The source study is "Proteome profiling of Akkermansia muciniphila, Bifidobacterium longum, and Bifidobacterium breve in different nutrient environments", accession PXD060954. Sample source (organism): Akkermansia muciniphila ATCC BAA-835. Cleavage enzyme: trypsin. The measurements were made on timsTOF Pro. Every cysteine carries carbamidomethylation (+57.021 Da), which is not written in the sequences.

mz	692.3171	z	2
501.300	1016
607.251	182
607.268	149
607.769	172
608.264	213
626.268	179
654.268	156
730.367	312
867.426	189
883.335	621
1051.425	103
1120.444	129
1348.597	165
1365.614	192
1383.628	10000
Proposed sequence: GICGEHGGDPASVK (confidence 90%)
Calculated monoisotopic mass: 1382.6249 Da; Matched intensity: 95%; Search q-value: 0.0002; Protein match: Pyruvate, phosphate dikinase (Amuc_1974, B2UNS1); Organism: Akkermansia muciniphila
Assignments: 1383.63 prec+, 501.30 y5+, 883.34 b9+, 730.37 y8+, 867.43 y9+, 626.27 a6+, 607.77 y12++ isotope, 654.27 b6+, 607.27 y12++, 1120.44 b12-H2O+, 1051.43 b11+